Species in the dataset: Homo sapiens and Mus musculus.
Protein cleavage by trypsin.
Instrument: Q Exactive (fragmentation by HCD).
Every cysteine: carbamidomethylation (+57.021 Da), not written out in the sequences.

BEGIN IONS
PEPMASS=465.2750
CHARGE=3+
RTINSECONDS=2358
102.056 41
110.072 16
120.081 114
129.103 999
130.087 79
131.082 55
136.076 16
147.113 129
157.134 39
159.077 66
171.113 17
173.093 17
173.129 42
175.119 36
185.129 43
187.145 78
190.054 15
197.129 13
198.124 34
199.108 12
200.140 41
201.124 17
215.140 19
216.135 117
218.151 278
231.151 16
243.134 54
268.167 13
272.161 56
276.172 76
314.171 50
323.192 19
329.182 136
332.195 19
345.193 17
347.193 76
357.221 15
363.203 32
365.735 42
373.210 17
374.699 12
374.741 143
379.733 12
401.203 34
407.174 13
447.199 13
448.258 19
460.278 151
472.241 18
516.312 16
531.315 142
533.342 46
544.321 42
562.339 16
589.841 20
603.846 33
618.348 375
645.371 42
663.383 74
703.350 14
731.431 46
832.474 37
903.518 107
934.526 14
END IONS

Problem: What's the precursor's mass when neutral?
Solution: Multiplying (m/z − 1.00728) by 3 gives a neutral mass of 1392.803 Da.

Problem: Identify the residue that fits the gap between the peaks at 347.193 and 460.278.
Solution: gap=113.085; residue=leucine or isoleucine (L/I); residue mass=113.084

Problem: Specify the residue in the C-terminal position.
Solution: Lysine (K).

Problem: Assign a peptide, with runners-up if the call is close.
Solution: SKFKATISALEAK [confident, 99%]

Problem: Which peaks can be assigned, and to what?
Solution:
129.103,y1-H2O
618.348,y6
218.151,y2
460.278,y4
531.315,y5
329.182,y3-H2O
147.113,y1
216.135,b2
120.081,imm. F
903.518,y9
130.087,y1-NH3
187.145,internal TI-CO
347.193,y3
276.172,internal KF
663.383,b6
159.077,internal SA
272.161,internal ISA
131.082,internal SA-CO
243.134,internal LE
314.171,internal ALE
731.431,y7
185.129,internal AL
645.371,b6-H2O
544.321,b5-H2O
102.056,imm. E
200.140,y2-H2O
157.134,internal AL-CO
832.474,y8
401.203,internal SALE
198.124,b2-H2O
363.203,b3
589.841,y11²⁺
215.140,internal TI
323.192,b6-H2O²⁺
448.258,internal FKAT
332.195,b6²⁺
373.210,internal ATIS
201.124,y2-NH3
345.193,b3-H2O
173.093,internal AT
562.339,b5
516.312,y10²⁺
197.129,internal TI-H2O
379.733,b7-H2O²⁺
199.108,b2-NH3

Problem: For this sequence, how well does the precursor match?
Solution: The mass error is +3.9 ppm, as the calculated m/z is 465.2732.

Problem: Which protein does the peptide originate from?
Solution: Myosin-10 (MYH10, P35580, Homo sapiens), residues 1810 to 1822 (not unique: other genes encoding it, 1).